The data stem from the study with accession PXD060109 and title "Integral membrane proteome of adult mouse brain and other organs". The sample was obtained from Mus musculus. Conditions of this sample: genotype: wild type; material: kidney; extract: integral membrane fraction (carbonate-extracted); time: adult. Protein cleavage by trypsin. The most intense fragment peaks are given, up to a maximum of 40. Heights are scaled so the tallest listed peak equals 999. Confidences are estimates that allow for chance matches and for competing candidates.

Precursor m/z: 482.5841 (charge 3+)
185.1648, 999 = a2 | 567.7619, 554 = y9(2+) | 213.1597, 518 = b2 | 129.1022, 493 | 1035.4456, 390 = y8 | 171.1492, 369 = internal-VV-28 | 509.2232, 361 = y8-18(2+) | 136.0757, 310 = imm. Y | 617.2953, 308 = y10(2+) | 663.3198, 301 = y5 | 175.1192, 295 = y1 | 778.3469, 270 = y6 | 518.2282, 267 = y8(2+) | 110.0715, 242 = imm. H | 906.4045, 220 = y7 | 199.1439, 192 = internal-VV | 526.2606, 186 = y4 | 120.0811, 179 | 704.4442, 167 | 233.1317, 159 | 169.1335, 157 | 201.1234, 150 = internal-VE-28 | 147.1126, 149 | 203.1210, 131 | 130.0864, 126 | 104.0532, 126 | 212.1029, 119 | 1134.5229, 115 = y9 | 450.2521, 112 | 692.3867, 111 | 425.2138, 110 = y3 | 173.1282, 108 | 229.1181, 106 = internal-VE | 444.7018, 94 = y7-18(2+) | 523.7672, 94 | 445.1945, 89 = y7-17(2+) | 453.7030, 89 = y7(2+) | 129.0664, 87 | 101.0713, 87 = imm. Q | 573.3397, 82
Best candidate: VLVVEQDHTYSR, almost certain, 99%
Formula: C63H100N18O21
Calculated monoisotopic mass: 1444.7310 Da
Mass error: -0.4 ppm
Share of listed intensity explained: 73%
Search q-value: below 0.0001
Species: Mus musculus